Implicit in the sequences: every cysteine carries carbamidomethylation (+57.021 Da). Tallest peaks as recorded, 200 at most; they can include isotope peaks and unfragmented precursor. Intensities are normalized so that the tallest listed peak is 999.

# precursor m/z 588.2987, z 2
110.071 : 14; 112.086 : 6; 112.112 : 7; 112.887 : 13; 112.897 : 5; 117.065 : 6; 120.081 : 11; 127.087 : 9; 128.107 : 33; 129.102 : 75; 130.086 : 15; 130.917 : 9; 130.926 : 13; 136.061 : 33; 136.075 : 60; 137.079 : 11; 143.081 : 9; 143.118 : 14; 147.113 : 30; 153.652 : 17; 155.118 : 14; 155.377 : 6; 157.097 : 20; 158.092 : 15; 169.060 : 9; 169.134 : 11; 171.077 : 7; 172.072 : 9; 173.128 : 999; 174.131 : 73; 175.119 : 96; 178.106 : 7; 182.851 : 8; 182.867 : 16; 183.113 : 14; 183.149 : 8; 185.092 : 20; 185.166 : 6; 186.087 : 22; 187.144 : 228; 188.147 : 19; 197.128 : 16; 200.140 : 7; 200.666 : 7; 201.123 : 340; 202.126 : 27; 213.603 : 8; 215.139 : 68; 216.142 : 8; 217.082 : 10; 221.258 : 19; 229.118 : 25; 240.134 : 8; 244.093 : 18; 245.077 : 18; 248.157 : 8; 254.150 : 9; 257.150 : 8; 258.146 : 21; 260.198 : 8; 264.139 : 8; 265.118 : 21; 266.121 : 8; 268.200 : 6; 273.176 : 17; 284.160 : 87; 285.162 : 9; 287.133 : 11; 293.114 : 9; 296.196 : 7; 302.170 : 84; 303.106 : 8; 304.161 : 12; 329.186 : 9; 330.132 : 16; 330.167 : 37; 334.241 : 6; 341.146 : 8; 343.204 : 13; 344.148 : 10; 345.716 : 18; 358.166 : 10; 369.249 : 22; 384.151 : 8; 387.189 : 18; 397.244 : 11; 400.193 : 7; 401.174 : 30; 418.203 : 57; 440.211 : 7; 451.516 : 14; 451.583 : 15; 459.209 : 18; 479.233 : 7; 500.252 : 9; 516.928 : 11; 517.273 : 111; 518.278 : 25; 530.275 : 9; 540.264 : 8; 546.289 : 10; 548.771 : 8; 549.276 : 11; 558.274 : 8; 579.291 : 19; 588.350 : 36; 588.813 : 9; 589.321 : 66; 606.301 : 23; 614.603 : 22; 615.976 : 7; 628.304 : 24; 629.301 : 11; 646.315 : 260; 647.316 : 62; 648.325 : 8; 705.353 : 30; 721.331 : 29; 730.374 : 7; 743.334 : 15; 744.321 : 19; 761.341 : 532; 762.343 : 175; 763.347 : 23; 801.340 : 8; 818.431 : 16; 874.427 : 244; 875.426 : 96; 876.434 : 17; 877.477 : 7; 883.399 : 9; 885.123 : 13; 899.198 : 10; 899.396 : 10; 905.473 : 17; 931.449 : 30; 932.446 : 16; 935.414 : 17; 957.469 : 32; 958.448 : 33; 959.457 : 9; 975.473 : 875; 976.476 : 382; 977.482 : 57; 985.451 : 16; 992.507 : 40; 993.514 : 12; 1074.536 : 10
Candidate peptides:
1) TVTLDEVNER, 0.99
Chemical formula: C48H82N14O20
Calculated mass: 1174.5830 Da
Matched intensity: 79%
Cleavages seen: 9 of 9
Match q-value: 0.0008
Specificity: one end was not made by the enzyme
Residues the ladder does not order: none
Annotated peaks: 112.086 (imm R-NH3), 158.092 (y1-NH3), 173.128 (a2), 174.131 (a2 iso1), 175.119 (y1), 183.113 (b2-H2O), 187.144 (internal-TL-CO), 188.147 (internal-TL-CO iso1), 197.128 (internal-TL-H2O), 201.123 (b2), 202.126 (b2 iso1), 215.139 (internal-TL), 216.142 (internal-TL iso1), 217.082 (internal-DE-CO), 229.118 (internal-LD), 244.093 (internal-NE), 245.077 (internal-DE), 284.160 (b3-H2O), 285.162 (b3-H2O iso1), 287.133 (y2-NH3), 302.170 (b3), 304.161 (y2), 330.167 (internal-TLD), 397.244 (b4-H2O), 400.193 (y3-H2O), 401.174 (y3-NH3), 418.203 (y3), 459.209 (internal-TLDE), 479.233 (y8-H2O++), 517.273 (y4), 518.278 (y4 iso1), 579.291 (parent-H2O++), 628.304 (y5-H2O), 646.315 (y5), 647.316 (y5 iso1), 648.325 (y5 iso2), 743.334 (y6-H2O), 744.321 (y6-NH3), 761.341 (y6), 762.343 (y6 iso1), 763.347 (y6 iso2), 874.427 (y7), 875.426 (y7 iso1), 876.434 (y7 iso2), 957.469 (y8-H2O), 958.448 (y8-NH3), 959.457 (y8-NH3 iso1), 975.473 (y8), 976.476 (y8 iso1), 977.482 (y8 iso2), 1074.536 (y9)

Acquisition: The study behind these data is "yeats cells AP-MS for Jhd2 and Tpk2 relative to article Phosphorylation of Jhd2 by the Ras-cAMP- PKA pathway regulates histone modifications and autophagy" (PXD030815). Sample: Saccharomyces cerevisiae. The sample: material: affinity-purified protein complexes from cell lysate; medium: YPD rich medium; time: grown to OD600 1.0; extract: anti-FLAG or IgG bead affinity purification, on-bead trypsin digest. Cleaved with trypsin. Precursors were fragmented using HCD; instrument: Q Exactive HF.